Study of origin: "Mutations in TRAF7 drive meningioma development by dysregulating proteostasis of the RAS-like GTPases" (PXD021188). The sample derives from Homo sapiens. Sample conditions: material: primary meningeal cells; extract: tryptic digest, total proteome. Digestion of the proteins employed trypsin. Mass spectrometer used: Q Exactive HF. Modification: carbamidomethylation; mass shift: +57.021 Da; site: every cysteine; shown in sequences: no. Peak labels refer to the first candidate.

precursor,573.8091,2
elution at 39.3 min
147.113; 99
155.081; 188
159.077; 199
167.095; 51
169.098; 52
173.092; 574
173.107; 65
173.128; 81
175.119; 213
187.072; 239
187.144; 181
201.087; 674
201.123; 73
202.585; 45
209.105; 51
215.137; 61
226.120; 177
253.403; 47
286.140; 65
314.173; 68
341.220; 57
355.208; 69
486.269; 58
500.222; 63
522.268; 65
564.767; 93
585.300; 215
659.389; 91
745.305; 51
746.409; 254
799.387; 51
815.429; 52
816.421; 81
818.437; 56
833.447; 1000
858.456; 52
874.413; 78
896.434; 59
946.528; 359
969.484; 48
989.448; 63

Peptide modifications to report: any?
None to report.

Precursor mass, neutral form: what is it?
In daltons, 1145.604, from (m/z − 1.00728) × 2.

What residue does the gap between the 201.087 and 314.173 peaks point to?
The spacing comes out at 113.086. That corresponds to leucine or isoleucine (L/I), residue mass 113.084.

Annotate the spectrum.
- y1 +K, 147.113
- y5, 659.389
- y6 +S, 746.409
- y7 +S, 833.447
- y8 +I, 946.528
- b2 +AE, 201.087
- b3 +I, 314.173
- y7-H2O, 815.429
- y7-NH3, 816.421
- a2, 173.092
- int IS-CO, 173.128
- int IS, 201.123
- int SIRE, 486.269

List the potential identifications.
AEISSIRENK, very strong, 99%

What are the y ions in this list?
y1, y5, y6, y7 and y8.